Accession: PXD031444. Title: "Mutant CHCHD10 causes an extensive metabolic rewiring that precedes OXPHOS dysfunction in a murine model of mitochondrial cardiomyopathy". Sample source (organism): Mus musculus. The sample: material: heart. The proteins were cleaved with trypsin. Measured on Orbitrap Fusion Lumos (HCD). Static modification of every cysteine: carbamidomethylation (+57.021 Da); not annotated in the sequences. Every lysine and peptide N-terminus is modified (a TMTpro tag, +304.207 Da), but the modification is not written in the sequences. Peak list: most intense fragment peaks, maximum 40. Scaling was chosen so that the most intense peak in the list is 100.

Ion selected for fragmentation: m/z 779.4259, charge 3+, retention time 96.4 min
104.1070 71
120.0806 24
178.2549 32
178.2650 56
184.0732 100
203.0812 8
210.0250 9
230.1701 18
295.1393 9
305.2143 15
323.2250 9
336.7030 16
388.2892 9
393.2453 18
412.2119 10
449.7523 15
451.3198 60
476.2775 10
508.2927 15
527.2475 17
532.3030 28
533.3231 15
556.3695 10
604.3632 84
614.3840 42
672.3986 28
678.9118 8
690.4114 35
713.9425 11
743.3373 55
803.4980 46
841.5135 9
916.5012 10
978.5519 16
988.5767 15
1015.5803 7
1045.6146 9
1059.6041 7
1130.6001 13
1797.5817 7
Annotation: 451.3198 = y1 +K | 614.3840 = y2 +Y | 841.5135 = y4 +NL | 988.5767 = y5 +F | 1059.6041 = y6 +A | 533.3231 = b2 +DL | 604.3632 = b3 +A | 916.5012 = b6 +PTN | 1015.5803 = b7 +V | 1130.6001 = b8 +D | 527.2475 = int PTNVD | 120.0806 = imm F | 305.2143 = tag ion
Putative IDs:
#1 DLAPTNVDFAFNLYK - very likely
Mods: only the fixed ones | Chemical formula: C97[13C]14H168N20[15N]4O30 | Calculated monoisotopic mass: 2335.2709 Da | Explained intensity: 33% | Bonds covered: 10 of 14 | Source protein: Corticosteroid-binding globulin (Serpina6, Q06770) | Residues the ladder does not order: D1-L2, P4-N6, N12-L13